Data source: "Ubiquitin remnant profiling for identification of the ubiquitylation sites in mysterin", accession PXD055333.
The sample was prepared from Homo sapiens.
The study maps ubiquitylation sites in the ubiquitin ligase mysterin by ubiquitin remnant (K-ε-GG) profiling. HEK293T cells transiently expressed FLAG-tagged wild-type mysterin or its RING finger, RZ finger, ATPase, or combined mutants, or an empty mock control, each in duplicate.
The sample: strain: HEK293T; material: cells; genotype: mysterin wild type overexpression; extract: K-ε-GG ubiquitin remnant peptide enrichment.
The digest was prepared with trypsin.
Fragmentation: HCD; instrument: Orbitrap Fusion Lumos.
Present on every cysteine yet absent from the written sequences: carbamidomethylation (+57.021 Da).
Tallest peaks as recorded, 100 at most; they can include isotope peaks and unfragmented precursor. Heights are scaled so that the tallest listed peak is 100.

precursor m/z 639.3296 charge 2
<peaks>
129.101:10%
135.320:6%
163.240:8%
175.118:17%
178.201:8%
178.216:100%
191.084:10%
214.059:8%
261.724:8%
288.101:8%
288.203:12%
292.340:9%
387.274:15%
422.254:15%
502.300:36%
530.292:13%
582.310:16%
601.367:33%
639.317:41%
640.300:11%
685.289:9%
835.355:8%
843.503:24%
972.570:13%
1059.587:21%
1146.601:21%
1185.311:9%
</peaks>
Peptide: MSSEK[GG]VDVLR
Est. probability: 0.99
PTMs: a diglycine remnant of ubiquitin on K5
Bonds covered: 8 of 9
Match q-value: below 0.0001
From protein: Cystathionine beta-synthase (CBS, P35520)
Residues: 173-182
Organism: Homo sapiens
Precursor neutral mass: 1276.645 Da
Peak assignments:
y4: 502.300
y5: 601.367
y6: 843.503
y9: 1146.601
y8: 1059.587
y1: 175.118
y6(2+): 422.254
y3: 387.274
y8(2+): 530.292
y2: 288.203
a2: 191.084
b3-H2O: 288.101